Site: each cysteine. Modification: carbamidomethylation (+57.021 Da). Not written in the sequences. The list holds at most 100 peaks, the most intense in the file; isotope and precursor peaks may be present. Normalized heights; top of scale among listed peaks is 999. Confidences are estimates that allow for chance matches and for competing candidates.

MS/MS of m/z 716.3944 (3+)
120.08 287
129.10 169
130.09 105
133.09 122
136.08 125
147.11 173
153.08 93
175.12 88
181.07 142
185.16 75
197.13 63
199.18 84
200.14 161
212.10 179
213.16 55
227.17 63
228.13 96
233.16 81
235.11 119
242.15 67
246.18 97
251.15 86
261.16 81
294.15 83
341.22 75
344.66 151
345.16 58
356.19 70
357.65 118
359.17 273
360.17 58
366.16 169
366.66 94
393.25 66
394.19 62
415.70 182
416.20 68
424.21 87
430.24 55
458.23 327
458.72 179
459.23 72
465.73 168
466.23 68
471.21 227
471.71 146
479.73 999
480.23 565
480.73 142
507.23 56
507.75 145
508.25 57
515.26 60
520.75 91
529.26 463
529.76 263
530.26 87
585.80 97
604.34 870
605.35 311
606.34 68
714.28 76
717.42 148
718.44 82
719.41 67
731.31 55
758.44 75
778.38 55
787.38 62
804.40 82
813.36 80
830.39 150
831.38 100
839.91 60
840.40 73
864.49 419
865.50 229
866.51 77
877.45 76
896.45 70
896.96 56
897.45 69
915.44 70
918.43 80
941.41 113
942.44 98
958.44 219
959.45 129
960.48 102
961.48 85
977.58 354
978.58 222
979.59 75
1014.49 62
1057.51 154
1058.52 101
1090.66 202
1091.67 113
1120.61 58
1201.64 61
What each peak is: y1 +K at 147.11, y2 +V at 246.18, y3 +F at 393.25, y3(2+) at 197.13, y5 +PN at 604.34, y7 +FL at 864.49, y8 +L at 977.58, y9 +I at 1090.66, b1 +(carb)-H at 181.07, b2 +L at 294.15, b6(2+) at 366.16, b7 +V at 830.39, b7(2+) at 415.70, b8 +Q at 958.44, b8(2+) at 479.73, b9 +V at 1057.51, b9(2+) at 529.26, b10(2+) +I at 585.80, y1-H2O at 129.10, y1-NH3 at 130.09, b6-NH3(2+) at 357.65, b7-NH3 at 813.36, b8-NH3 at 941.41, b8-NH3(2+) at 471.21, b9-NH3(2+) at 520.75, a1 at 153.08, internal VI-CO at 185.16, internal IL-CO at 199.18, internal VQ-CO at 200.14, internal PN at 212.10, internal VI at 213.16, internal IL at 227.17, internal VQ at 228.13, internal LF-CO at 233.16, internal LF at 261.16, internal QVI at 341.22, internal PNF at 359.17, imm F at 120.08, internal PNF M+1 at 360.17, b6(2+) M+1 at 366.66, b7(2+) M+1 at 416.20, b8-NH3(2+) M+1 at 471.71, b8(2+) M+1 at 480.23, b8(2+) M+2 at 480.73, b9(2+) M+1 at 529.76, b9(2+) M+2 at 530.26, y5 M+1 at 605.35, b7 M+1 at 831.38, y7 M+1 at 865.50, b8 M+1 at 959.45, y8 M+1 at 978.58, y8 M+2 at 979.59, y9 M+1 at 1091.67
Ranking: {"(carb)-HLANHDVQVILFLPNFVK": "99%"}
PTMs: carbamylation on the N-terminus; From protein: Enhancer of mRNA-decapping protein 3 (EDC3, Q96F86); Location: 356-373; Order not shown by the fragments: A3-D6, F12-L13, P14-N15

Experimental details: Sample source (organism): Homo sapiens. Sample details: run type: fraction series; strain: HEK293; material: cells; dose: 1 mg peptide; fraction: 04. Digestion: trypsin. Frag. method: HCD.